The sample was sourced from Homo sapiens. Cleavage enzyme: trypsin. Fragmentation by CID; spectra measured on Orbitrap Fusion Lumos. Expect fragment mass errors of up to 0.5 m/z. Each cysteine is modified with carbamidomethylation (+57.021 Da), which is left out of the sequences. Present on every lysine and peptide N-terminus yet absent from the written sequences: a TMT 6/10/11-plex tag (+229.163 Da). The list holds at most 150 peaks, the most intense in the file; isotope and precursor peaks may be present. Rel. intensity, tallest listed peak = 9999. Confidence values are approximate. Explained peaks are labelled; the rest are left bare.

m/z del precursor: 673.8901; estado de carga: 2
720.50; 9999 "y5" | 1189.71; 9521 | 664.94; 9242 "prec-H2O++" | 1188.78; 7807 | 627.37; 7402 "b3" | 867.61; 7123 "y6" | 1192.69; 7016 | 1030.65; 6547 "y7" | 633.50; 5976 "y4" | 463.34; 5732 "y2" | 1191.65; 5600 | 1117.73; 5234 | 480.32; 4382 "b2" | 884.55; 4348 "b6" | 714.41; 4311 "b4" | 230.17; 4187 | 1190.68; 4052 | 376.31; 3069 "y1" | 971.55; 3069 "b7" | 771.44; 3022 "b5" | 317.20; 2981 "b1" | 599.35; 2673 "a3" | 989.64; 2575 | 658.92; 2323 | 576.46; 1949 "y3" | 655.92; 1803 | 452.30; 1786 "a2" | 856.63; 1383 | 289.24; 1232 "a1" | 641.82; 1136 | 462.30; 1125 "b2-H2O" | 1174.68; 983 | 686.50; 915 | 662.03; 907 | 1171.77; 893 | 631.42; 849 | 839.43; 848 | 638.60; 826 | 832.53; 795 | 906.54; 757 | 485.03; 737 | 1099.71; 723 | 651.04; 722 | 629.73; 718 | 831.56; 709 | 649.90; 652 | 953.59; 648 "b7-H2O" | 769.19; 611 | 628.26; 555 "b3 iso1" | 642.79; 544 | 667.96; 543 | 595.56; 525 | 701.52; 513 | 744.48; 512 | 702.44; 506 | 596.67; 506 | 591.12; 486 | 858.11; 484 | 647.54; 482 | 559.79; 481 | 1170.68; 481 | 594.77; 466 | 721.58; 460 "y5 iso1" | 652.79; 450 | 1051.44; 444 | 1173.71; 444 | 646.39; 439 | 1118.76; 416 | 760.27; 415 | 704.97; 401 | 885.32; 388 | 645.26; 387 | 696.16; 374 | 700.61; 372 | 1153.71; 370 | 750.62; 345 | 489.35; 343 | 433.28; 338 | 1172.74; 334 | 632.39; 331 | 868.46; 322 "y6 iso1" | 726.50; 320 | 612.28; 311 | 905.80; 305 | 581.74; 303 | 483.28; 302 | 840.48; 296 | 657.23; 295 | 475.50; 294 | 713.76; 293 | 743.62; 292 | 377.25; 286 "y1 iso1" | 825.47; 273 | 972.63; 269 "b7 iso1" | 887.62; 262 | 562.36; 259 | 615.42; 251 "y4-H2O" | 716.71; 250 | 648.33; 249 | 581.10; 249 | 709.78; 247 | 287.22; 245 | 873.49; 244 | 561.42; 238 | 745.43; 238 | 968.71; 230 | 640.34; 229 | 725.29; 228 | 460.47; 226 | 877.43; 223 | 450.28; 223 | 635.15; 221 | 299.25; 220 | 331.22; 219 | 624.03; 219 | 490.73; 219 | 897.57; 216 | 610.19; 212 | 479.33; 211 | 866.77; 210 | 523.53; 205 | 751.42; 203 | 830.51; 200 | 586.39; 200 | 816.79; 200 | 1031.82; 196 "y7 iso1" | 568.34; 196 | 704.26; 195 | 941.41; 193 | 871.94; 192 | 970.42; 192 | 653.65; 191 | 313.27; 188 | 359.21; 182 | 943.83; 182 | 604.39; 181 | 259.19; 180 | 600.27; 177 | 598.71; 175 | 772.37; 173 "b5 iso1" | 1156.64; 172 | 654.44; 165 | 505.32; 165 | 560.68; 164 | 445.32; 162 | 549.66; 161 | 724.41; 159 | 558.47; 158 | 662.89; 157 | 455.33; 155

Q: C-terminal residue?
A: Lysine, i.e. K.

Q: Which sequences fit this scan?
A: SYFSGLSK (almost certain, 99%)

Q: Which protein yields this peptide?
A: 5-aminolevulinate synthase, non-specific, mitochondrial (ALAS1, P13196), residues 627 to 634.

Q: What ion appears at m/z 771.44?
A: m/z 771.44 represents b5, namely the first 5 residues (SYFSG), charge 1+.

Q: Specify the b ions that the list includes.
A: b1, b2, b3, b4, b5, b6 and b7.

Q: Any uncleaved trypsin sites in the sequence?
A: There are none.